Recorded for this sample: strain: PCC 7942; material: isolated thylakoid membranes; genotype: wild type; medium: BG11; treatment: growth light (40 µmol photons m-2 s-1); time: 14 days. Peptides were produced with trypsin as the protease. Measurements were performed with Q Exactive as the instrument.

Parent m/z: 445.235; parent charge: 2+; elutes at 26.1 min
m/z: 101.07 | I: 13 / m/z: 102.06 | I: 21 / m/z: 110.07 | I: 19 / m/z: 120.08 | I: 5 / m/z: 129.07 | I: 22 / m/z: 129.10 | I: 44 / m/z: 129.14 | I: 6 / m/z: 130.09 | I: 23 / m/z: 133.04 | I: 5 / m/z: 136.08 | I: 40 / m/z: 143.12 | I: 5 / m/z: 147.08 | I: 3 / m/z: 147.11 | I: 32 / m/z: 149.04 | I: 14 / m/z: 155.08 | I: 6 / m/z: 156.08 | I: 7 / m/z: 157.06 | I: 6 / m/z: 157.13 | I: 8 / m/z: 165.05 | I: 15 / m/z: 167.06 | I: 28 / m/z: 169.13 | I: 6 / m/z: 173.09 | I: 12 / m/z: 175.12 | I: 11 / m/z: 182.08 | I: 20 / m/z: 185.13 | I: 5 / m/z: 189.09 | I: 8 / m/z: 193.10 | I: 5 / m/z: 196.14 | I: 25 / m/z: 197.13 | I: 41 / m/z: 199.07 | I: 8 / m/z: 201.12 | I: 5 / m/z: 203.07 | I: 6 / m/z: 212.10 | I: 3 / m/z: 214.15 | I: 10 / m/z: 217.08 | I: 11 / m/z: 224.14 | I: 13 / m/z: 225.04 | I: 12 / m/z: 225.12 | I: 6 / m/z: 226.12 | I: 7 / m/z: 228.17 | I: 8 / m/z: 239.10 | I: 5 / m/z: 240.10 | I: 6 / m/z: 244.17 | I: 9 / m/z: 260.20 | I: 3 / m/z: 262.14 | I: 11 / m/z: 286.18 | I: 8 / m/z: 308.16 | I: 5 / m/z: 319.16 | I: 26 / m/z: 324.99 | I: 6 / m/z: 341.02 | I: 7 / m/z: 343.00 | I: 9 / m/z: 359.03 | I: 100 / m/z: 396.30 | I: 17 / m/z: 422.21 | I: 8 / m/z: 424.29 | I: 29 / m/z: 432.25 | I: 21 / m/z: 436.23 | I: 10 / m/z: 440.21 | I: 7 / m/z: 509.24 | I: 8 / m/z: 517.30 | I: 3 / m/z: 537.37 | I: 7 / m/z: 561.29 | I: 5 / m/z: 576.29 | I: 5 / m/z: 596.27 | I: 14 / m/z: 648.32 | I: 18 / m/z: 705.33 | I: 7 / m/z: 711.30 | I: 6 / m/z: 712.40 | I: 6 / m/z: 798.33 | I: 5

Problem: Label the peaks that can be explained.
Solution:
mz,ion
147.11,y1
262.14,y2
319.16,y3
432.25,y4
561.29,y5
648.32,y6
129.10,y1-H2O
130.09,y1-NH3
224.14,b2-H2O
225.12,b2-NH3
440.21,b4-H2O
101.07,a1
214.15,a2
436.23,precursor-H2O++
102.06,E immonium

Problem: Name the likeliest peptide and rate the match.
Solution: QLSELGDK (confident)